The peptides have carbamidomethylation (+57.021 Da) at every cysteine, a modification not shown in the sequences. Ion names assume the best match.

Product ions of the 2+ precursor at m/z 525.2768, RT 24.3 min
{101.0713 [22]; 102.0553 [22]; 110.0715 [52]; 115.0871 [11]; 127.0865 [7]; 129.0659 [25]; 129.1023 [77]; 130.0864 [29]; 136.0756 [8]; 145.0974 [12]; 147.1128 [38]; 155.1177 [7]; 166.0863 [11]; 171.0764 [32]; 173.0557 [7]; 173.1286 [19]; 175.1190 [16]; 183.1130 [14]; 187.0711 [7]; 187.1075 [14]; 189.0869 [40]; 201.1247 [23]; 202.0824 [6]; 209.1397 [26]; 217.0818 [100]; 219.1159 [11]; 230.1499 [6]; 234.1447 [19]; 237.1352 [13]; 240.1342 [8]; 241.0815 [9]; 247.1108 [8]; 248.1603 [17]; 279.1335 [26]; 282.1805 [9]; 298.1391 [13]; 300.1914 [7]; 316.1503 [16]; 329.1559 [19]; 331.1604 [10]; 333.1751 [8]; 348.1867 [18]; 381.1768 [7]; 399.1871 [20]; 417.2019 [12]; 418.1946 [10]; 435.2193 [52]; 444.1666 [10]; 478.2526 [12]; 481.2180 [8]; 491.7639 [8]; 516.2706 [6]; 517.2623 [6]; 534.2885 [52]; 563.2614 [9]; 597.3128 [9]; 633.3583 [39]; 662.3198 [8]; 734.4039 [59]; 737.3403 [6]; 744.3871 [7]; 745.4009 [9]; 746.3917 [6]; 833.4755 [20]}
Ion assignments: {"y1": 147.1128, "y2": 234.1447, "y3": 348.1867, "y4": 435.2193, "y5": 534.2885, "y6": 633.3583, "y7": 734.4039, "y8": 833.4755, "b2": 217.0818, "b3": 316.1503, "b4": 417.2019, "b5": 516.2706, "y1-H2O": 129.1023, "y1-NH3": 130.0864, "y3-NH3": 331.1604, "y4-NH3": 418.1946, "y5-NH3": 517.2623, "b3-H2O": 298.1391, "b4-H2O": 399.1871, "a2": 189.0869, "VT-CO internal": 173.1286, "VT-H2O internal": 183.1130, "VS internal": 187.1075, "VT internal": 201.1247, "SN internal": 202.0824, "VTV-H2O internal": 282.1805, "VTV internal": 300.1914}
Proposed peptide: TDVTVVSNSK - 0.99
Modified residues: none | Molecular formula: C43H76N12O18 | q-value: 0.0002 | Measured neutral mass: 1048.539 Da | Order not fixed by the main ion series: T1-D2

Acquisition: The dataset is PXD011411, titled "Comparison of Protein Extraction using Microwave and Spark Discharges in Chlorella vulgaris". Sampled organism(s): Chlorella vulgaris. Recorded for this sample: material: whole cells; treatment: spark discharge; extract: pellet; time: directly processed. Protein cleavage by trypsin. Acquired on Q Exactive with HCD.